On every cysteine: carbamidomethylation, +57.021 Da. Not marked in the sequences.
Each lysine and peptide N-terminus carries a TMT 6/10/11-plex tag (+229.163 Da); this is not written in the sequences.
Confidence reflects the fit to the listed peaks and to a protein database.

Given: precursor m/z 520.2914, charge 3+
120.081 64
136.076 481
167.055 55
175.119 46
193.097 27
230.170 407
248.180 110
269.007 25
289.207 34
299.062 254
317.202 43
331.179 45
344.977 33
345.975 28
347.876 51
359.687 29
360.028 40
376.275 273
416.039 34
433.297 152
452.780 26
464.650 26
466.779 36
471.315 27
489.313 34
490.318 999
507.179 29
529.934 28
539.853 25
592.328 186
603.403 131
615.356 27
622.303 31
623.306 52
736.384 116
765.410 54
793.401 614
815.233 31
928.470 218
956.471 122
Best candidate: SFGASGGYIGGK (prob. 0.99)
Modified residues: only the fixed ones
Intensity explained: 77%
Backbone bonds with an ion: 8 of 11
From protein: Serine palmitoyltransferase 2 (SPTLC2, O15270)
Location: 380-391
Organism: Homo sapiens
Order not fixed by the main ion series: F2-A4, S5-G6
Fragment assignments: 490.318 = y3; 793.401 = b7; 136.076 = immonium Y; 230.170 = intact tag; 376.275 = y1; 928.470 = a8; 592.328 = b4; 433.297 = y2; 603.403 = y4; 956.471 = b8; 736.384 = b6; 120.081 = immonium F; 765.410 = a7; 317.202 = b1; 289.207 = a1

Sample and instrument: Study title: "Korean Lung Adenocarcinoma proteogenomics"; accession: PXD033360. The analysed material came from Homo sapiens. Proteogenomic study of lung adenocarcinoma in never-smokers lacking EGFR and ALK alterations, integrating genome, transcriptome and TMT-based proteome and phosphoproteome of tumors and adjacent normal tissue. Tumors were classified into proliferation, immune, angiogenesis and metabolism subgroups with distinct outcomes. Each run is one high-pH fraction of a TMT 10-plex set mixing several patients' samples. Experimental condition: material: lung tissue; clinical group: never-smoker lung adenocarcinoma without EGFR or ALK alteration; extract: tryptic peptides, high-pH reversed-phase fraction, global proteome; fraction: 12. Digested with trypsin. Measured on Q Exactive (HCD).